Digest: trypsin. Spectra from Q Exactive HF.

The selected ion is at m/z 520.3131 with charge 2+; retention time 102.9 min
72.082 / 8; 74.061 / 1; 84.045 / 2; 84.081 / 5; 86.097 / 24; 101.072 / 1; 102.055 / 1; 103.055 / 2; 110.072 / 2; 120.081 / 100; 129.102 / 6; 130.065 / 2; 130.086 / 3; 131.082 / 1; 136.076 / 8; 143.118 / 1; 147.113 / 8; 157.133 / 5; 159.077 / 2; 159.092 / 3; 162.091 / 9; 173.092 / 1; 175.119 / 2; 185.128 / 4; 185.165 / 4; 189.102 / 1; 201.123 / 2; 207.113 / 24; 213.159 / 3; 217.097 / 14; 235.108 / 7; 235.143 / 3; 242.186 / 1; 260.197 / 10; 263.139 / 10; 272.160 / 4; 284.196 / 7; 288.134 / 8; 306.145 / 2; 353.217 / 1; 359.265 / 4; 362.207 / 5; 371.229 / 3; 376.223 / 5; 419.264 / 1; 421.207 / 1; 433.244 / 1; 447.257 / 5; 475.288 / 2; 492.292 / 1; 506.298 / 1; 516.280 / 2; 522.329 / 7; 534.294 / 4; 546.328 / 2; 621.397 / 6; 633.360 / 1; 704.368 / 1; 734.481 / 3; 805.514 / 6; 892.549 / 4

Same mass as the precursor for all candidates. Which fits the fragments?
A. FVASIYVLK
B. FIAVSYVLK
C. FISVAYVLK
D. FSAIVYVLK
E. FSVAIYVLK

D: FSAIVYVLK.

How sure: 99%
Ions assigned: 72.08 (imm V), 84.08 (imm K-NH3), 86.10 (imm L/I), 120.08 (imm F), 129.10 (y1-H2O), 130.09 (y1-NH3), 131.08 (internal-SA-CO), 136.08 (imm Y), 147.11 (y1), 157.13 (internal-AI-CO), 159.08 (internal-SA), 185.13 (internal-AI), 185.17 (internal-IV-CO), 207.11 (a2), 213.16 (internal-IV), 217.10 (b2-H2O), 235.11 (b2), 235.14 (internal-VY-CO), 242.19 (y2-H2O), 260.20 (y2), 263.14 (internal-VY), 272.16 (internal-SAI), 284.20 (internal-AIV), 288.13 (b3-H2O), 306.15 (b3), 359.27 (y3), 362.21 (internal-VYV), 371.23 (internal-SAIV), 376.22 (internal-IVY), 447.26 (internal-AIVY), 475.29 (internal-IVYV), 522.33 (y4), 621.40 (y5), 734.48 (y6), 805.51 (y7), 892.55 (y8)